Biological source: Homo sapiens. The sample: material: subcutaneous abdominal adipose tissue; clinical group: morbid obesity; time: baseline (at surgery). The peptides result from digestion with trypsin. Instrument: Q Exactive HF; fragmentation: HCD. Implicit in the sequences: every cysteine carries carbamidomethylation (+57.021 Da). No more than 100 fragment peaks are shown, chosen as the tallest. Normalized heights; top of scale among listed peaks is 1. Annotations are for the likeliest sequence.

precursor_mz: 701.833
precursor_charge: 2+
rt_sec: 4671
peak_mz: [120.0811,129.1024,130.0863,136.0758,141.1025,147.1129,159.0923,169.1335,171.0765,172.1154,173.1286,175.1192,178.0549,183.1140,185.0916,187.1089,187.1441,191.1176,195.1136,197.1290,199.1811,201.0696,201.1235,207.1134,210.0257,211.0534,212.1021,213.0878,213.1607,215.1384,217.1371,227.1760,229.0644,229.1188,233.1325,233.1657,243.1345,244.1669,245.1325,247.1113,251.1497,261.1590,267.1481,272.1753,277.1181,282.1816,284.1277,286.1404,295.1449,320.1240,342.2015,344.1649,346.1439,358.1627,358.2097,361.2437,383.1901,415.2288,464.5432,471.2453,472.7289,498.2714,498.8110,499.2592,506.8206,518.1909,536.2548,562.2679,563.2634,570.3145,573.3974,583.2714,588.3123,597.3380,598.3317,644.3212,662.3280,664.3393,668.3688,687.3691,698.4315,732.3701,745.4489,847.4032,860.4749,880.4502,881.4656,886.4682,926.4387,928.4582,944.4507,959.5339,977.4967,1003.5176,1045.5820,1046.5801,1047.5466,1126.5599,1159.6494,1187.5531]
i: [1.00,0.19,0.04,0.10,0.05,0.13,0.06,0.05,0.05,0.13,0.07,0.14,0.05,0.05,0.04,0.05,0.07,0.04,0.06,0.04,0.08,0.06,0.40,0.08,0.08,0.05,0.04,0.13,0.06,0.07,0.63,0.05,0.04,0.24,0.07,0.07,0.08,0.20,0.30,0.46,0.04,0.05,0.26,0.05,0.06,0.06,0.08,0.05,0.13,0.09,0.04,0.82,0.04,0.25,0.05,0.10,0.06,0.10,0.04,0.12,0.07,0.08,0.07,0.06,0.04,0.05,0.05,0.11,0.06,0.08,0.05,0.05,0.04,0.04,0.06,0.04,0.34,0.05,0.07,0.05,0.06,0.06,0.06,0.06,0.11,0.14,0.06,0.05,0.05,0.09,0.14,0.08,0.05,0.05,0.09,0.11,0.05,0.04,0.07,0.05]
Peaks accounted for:
ion	m/z
y2	247.1113
y3	344.1649
b2	229.1188
b3	358.1627
b4	471.2453
b5	570.3145
a2	201.1235
EIV internal	342.2015
Candidates, best first:
1) DLEIVLCSEPPM [99%]
Modified residues: only the fixed ones | Formula: C60H99N13O21S2 | Monoisotopic mass: 1401.6520 Da | Measured neutral mass: 1401.651 Da | Residues whose order the peaks leave open: D1-L2, L6-E9, P11-M12